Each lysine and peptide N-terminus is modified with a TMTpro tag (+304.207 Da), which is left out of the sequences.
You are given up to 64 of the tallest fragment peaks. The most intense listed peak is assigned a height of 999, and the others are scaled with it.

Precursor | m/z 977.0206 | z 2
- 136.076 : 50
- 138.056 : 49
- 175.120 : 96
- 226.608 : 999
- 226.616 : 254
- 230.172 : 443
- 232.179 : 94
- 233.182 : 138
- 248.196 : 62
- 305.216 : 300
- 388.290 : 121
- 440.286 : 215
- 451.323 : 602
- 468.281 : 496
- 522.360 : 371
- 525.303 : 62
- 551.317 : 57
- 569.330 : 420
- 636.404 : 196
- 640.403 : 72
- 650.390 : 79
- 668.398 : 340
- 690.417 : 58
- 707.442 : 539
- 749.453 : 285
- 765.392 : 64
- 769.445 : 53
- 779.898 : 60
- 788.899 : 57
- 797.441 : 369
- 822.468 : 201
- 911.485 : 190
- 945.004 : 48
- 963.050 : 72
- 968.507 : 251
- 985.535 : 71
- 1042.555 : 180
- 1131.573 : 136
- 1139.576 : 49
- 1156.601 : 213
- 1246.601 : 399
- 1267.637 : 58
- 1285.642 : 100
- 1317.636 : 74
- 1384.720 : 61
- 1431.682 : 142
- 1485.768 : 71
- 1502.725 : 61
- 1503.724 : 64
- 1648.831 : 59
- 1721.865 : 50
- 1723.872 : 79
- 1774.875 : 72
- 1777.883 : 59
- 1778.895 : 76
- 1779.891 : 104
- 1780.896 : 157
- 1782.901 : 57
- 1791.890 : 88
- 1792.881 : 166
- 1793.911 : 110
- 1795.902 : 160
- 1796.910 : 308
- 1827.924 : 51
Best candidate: YTVENGYDANAK [0.99]
Mods: only the fixed ones | Molecular formula: C74[13C]14H135N17[15N]4O28 | Error: +6.7 ppm | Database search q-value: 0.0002 | Source protein: DNA polymerase delta catalytic subunit (Pold1, P52431) | Precursor neutral mass: 1952.027 Da
Identified fragments: 451.323 y1; 522.360 y2; 636.404 y3; 707.442 y4; 822.468 y5; 985.535 y6; 1042.555 y7; 1156.601 y8; 1285.642 y9; 1384.720 y10; 1485.768 y11; 468.281 b1; 569.330 b2; 668.398 b3; 797.441 b4; 911.485 b5; 968.507 b6; 1131.573 b7; 1246.601 b8; 1317.636 b9; 1431.682 b10; 1502.725 b11; 690.417 y4-NH3; 1139.576 y8-NH3; 1267.637 y9-H2O; 551.317 b2-H2O; 650.390 b3-H2O; 440.286 a1; 640.403 a3; 769.445 a4; 136.076 Y immonium; 305.216 cleaved tag; 1503.724 b11 isotope

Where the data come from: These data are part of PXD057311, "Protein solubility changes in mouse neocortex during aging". The sample was obtained from Mus musculus. Sample conditions: run type: fraction series; material: neocortex; fraction: basic pH fraction 64. The proteins underwent trypsin digestion. Data were collected with HCD fragmentation on Orbitrap Exploris 480.